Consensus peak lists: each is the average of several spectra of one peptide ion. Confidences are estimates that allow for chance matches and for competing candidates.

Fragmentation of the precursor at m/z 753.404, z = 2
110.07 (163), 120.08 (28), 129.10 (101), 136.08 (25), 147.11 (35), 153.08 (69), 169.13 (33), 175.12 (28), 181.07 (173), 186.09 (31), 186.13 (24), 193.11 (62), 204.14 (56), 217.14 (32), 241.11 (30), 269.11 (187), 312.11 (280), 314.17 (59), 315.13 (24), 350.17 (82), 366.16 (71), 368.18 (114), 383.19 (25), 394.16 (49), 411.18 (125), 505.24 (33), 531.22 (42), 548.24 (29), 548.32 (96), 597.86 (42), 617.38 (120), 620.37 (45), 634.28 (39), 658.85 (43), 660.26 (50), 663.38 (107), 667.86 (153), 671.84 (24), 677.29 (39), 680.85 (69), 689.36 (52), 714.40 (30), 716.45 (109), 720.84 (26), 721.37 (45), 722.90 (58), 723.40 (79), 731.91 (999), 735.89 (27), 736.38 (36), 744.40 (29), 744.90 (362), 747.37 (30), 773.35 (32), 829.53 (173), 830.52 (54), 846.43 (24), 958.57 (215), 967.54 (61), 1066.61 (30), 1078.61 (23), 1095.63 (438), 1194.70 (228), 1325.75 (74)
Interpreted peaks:
| m/z | ion |
|---|---|
| 147.11 | y1 |
| 617.38 | y5 |
| 716.45 | y6 |
| 829.53 | y7 |
| 958.57 | y8 |
| 1095.63 | y9 |
| 548.32 | y9++ |
| 1194.70 | y10 |
| 597.86 | y10++ |
| 1325.75 | y11 |
| 663.38 | y11++ |
| 181.07 | b1 |
| 312.11 | b2 |
| 411.18 | b3 |
| 548.24 | b4 |
| 677.29 | b5 |
| 129.10 | y1-H2O |
| 1078.61 | y9-NH3 |
| 671.84 | b11-NH3++ |
| 153.08 | a1 |
| 383.19 | a3 |
| 744.40 | precursor-H2O++ |
| 744.90 | precursor-NH3++ |
| 368.18 | internal MVH |
| 110.07 | immonium H |
Putative peptide: [+43.0058]-HMVHELVSNLRK
Confidence: very high, 99%
PTMs: carbamylation on the N-terminus | Formula: C64H108N22O18S | Theoretical neutral mass: 1504.7933 Da | Intensity explained: 53% | Bonds covered: 8 of 11 | Source protein: Triosephosphate isomerase (tpiA, P0A858) | Species: Escherichia coli

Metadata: Species: Escherichia coli. Fragmentation was done with HCD.